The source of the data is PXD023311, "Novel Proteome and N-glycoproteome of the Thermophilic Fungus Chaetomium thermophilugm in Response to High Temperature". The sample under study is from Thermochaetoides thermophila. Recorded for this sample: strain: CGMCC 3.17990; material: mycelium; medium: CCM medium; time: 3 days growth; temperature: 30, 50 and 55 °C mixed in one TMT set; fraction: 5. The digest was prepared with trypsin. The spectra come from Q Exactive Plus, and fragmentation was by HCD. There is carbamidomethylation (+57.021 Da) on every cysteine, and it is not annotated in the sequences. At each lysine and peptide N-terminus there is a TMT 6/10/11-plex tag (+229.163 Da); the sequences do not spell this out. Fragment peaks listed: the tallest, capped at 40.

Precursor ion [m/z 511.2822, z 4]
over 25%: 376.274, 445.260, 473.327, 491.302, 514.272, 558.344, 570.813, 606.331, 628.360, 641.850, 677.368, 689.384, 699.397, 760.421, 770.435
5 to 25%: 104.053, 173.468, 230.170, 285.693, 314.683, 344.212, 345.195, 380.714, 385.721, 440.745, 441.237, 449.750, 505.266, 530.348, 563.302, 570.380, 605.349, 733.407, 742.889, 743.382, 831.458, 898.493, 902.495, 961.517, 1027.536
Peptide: NTLMAAALEQAAHDK - 99%
Elemental formula: C82[13C]8H150N22[15N]2O27S
Error: -1.7 ppm
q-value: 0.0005
Species: Chaetomium thermophilum
Observed mass: 2041.100 Da
Residues whose order the peaks leave open: none
Labelled peaks: 376.274 (y1), 491.302 (y2), 628.360 (y3), 314.683 (y3 2+), 699.397 (y4), 770.435 (y5), 385.721 (y5 2+), 898.493 (y6), 449.750 (y6 2+), 1027.536 (y7), 514.272 (y7 2+), 570.813 (y8 2+), 606.331 (y9 2+), 641.850 (y10 2+), 677.368 (y11 2+), 742.889 (y12 2+), 344.212 (b1), 445.260 (b2), 558.344 (b3), 689.384 (b4), 760.421 (b5), 831.458 (b6), 902.495 (b7), 440.745 (y6-H2O 2+), 441.237 (y6-NH3 2+), 505.266 (y7-H2O 2+), 530.348 (a3), 104.053 (immonium M), 230.170 (tag ion)
Likely interfering peptide: FADLGIDPPK (3+, m/z 510.97): 473.327 (y2), 563.302 (b3), 570.380 (y3), 733.407 (b5), 961.517 (b7)